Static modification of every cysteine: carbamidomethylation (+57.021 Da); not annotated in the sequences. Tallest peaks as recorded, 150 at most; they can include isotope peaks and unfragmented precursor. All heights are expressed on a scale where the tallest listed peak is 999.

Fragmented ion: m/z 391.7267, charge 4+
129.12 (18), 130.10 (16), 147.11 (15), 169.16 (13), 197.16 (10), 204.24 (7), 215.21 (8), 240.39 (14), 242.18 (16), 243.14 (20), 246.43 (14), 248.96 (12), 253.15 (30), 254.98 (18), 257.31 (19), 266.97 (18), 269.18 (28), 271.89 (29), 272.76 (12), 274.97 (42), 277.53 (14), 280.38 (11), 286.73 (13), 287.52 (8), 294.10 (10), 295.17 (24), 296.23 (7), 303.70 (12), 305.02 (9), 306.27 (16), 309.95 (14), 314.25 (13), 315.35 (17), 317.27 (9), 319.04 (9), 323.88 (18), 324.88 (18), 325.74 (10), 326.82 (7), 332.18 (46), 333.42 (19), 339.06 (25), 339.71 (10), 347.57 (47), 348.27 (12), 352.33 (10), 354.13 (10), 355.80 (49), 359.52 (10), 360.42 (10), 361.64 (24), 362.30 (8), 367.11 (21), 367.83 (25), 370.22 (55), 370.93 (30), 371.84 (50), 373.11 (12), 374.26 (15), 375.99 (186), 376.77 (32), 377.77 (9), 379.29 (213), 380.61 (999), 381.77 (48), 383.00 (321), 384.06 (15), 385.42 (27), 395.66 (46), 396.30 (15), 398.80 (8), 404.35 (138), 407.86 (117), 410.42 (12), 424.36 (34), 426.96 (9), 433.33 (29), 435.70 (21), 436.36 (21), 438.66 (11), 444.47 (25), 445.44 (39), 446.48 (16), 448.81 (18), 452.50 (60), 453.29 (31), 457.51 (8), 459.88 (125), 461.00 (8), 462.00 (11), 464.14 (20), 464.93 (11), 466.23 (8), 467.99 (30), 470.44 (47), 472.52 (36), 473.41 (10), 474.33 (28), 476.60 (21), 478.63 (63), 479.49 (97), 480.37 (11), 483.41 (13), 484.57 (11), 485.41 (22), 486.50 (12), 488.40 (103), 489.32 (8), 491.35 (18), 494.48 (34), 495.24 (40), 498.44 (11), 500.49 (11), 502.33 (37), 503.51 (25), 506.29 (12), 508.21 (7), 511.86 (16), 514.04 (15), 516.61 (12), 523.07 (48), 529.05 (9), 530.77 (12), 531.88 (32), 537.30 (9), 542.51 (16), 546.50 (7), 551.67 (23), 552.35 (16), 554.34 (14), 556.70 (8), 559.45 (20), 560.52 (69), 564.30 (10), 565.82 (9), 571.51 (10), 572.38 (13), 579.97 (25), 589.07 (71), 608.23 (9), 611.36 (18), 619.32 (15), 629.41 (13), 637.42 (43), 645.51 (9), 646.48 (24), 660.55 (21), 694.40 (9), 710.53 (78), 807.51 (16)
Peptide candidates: no reliable match

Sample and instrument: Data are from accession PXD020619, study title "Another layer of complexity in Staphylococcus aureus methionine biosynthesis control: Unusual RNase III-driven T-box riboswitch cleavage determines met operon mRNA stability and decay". Sampled organism(s): Staphylococcus aureus subsp. aureus str. Newman. Experimental condition: strain: Newman; material: cells; medium: chemically defined medium without methionine; treatment: methionine addition after methionine deprivation; dose: 10 mM methionine; time: 240 min after methionine addition; method: Orbitrap Elite, label-free. Peptides were generated by digestion with trypsin. The technique used to fragment the peptides was CID. Fragment tolerance: 0.5 m/z.